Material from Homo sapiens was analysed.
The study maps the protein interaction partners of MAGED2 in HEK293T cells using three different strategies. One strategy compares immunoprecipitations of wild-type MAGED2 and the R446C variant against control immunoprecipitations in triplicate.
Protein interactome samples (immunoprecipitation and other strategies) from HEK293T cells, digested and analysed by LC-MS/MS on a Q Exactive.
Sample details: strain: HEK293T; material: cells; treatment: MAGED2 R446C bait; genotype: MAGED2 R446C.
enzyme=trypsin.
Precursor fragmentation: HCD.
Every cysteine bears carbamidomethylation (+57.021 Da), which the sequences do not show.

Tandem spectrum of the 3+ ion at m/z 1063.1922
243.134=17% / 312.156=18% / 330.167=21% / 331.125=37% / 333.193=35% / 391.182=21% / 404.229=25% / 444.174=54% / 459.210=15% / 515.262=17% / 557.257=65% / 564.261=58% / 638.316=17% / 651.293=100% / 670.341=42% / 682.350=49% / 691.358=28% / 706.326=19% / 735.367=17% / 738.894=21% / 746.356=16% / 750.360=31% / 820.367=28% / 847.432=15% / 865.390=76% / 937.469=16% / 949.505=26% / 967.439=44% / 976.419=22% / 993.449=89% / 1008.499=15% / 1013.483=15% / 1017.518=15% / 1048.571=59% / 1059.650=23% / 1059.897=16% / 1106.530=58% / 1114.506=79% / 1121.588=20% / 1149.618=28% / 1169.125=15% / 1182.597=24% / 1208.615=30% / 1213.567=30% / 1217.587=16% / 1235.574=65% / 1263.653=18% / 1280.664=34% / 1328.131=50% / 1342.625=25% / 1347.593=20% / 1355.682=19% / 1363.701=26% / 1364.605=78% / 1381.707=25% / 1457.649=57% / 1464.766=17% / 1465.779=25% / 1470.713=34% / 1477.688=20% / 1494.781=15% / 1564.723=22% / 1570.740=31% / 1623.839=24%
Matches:
#1 SLITSDKGFVTMTLESLEEIQDVSCAWK (0.99)
Explained intensity: 55%
Backbone bonds with an ion: 18 of 27
Residues whose order the peaks leave open: S1-F9, W27-K28
Peak identities: y5 (651.293), y8 (993.449), y11 (1364.605), y7 (865.390), y10 (1235.574), b10 (1048.571), y9 (1106.530), y4 (564.261), b13-H2O++ (682.350), y2 (333.193), b12 (1280.664), y6 (750.360), y21-NH3++ (1213.567), b13++ (691.358), b11 (1149.618), b9 (949.505), b13-H2O (1363.701), y3 (404.229), b13 (1381.707), b15 (1623.839), y8-NH3 (976.419), y13 (1564.723), b14-H2O++ (738.894), int. LES (330.167), y11-NH3 (1347.593), y12 (1477.688), int. LES-H2O (312.156), int. LE (243.134), int. ESLE (459.210), b14 (1494.781), b16-NH3++ (847.432)